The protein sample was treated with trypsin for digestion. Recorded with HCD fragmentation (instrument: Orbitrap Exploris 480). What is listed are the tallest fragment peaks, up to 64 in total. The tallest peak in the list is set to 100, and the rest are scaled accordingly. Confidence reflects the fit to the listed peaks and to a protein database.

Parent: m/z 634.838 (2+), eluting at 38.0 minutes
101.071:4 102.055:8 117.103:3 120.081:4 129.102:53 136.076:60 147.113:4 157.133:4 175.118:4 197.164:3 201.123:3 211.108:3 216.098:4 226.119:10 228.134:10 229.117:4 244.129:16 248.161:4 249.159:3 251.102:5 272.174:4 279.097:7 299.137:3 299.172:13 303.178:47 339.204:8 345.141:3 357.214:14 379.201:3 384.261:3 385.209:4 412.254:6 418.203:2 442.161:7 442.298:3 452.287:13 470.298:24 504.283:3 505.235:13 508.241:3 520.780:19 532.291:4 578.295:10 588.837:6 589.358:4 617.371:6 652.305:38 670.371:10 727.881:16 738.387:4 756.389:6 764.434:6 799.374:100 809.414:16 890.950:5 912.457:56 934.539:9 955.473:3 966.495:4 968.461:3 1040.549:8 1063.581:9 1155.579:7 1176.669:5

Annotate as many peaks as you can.
175.118 y1
303.178 y2
418.203 y3
505.235 y4
652.305 y5
799.374 y6
912.457 y7
1040.549 y8
520.780 y8^2+
1155.579 y9
578.295 y9^2+
229.117 b2
357.214 b3
470.298 b4
617.371 b5
764.434 b6
966.495 b8
211.108 b2-H2O
339.204 b3-H2O
452.287 b4-H2O
201.123 a2
244.129 int(DK)
504.283 int(DKLF)
101.071 Imm-Q
120.081 Imm-F

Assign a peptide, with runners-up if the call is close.
IDKLFFSDQR
Reliability: 0.99
Lower-ranked matches: none in contention

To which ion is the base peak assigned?
The annotation at m/z 799.374 is y6, which stands for the last 6 residues (FFSDQR), charge 1+.

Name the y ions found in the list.
y1, y2, y3, y4, y5, y6, y7, y8 and y9.